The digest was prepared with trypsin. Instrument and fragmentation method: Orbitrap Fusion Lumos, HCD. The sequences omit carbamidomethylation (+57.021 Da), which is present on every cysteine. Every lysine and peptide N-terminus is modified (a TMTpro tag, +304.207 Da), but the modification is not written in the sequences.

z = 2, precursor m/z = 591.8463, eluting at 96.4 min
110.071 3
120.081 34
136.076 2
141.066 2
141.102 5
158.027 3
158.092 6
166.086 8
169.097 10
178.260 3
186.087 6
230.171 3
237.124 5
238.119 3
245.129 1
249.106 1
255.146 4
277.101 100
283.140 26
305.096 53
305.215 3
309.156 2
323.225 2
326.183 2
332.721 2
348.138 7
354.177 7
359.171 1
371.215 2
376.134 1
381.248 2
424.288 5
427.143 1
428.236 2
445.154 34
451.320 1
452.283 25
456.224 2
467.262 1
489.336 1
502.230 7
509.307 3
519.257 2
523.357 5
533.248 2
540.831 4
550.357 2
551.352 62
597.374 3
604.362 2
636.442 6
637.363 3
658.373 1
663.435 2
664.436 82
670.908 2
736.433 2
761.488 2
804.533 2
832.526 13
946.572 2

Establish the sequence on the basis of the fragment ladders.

Precursor neutral mass is 1181.678 Da (m/z 591.8463, charge state 2+).

y series, read from the C-terminus, beginning at water plus a proton (19.018):
y1 166.086: +147.068 = F
y2 237.124: +71.038 = A
y ion 519.257: +282.133 = an unresolved gap
Between the last y ion and the whole peptide (MH+): 663.43 = an unresolved gap

b-ion ladder, read starting at the N-terminus, from a single proton (1.007):
b1 452.283: +451.276 = F with the terminal +304.21
b2 551.352: +99.069 = V
b3 664.436: +113.084 = L/I
b4 761.488: +97.052 = P
b5 832.526: +71.038 = A
b6 946.572: +114.046 = N
Final b -> MH+ less water: 218.10 = perhaps A + F (order unknown)

FVLPANAF matches; calculated mass 1181.677 Da. Caveat: nothing in these steps tells L from I.

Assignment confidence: 0.99
Fragment matches:
Imm-F 120.081
internal PA-CO 141.102
internal AN-CO 158.092
y1 166.086
internal PA 169.097
internal AN 186.087
y2 237.124
internal PAN 283.140
cleaved tag 305.215
internal PANA 354.177
internal VLPA 381.248
a1 424.288
b1 452.283
y5-NH3 502.230
y5 519.257
a2 523.357
b2 551.352
a3 636.442
b3 664.436
b4 761.488
a5 804.533
b5 832.526
b6 946.572